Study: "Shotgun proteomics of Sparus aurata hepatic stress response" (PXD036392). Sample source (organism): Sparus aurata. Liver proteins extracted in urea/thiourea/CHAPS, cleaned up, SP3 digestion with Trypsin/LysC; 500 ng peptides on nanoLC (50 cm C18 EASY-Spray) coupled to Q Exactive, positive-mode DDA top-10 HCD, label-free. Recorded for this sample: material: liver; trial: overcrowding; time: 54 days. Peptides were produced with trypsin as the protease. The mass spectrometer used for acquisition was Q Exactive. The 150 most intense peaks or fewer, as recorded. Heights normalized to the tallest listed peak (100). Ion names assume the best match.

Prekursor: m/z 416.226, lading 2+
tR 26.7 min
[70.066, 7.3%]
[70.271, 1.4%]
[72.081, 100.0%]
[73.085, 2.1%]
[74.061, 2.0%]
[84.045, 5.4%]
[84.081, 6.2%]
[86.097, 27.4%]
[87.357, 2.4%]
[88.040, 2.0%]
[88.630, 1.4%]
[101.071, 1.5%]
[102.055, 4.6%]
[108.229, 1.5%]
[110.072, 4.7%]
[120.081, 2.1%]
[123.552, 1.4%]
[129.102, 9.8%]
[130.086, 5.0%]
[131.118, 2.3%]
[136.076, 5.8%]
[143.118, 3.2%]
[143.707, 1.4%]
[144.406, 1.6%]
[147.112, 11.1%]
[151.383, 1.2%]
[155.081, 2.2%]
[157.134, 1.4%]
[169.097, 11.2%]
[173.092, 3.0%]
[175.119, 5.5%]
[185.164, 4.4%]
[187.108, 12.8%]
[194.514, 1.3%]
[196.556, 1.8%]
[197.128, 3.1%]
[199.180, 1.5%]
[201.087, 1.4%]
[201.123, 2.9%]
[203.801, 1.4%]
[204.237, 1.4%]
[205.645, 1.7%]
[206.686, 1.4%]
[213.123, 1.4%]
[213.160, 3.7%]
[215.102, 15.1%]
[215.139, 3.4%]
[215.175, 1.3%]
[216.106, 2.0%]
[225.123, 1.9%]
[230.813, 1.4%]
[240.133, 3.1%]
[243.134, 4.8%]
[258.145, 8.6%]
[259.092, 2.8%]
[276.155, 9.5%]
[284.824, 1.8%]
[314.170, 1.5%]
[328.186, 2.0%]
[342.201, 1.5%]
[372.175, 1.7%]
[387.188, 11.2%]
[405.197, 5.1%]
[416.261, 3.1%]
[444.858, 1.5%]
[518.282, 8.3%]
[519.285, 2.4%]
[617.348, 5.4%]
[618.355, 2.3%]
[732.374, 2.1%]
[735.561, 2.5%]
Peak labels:
m/z 147.11: y1+
m/z 276.16: y2+
m/z 405.20: y3+
m/z 518.28: y4+
m/z 617.35: y5+
m/z 732.37: y6+
m/z 215.10: b2+
m/z 314.17: b3+
m/z 129.10: y1-H2O+
m/z 130.09: y1-NH3+
m/z 258.15: y2-H2O+
m/z 387.19: y3-H2O+
m/z 187.11: a2+
m/z 185.16: int. VI-CO
m/z 213.16: int. VI
m/z 215.14: int. IE-CO
m/z 225.12: int. IE-H2O
m/z 243.13: int. IE
m/z 259.09: int. EE
m/z 328.19: int. DVI
m/z 342.20: int. VIE
m/z 372.18: int. IEE
m/z 72.08: immonium V
m/z 84.05: immonium E-H2O
m/z 84.08: immonium K-NH3
m/z 86.10: immonium L/I
m/z 88.04: immonium D
m/z 102.06: immonium E
m/z 73.09: immonium V iso1
m/z 216.11: b2+ iso1
m/z 519.29: y4+ iso1
m/z 618.36: y5+ iso1
Candidate peptides: {"VDVIEEK": 0.99}
Matched intensity: 74%; Species: Sparus aurata; Measured neutral mass: 830.437 Da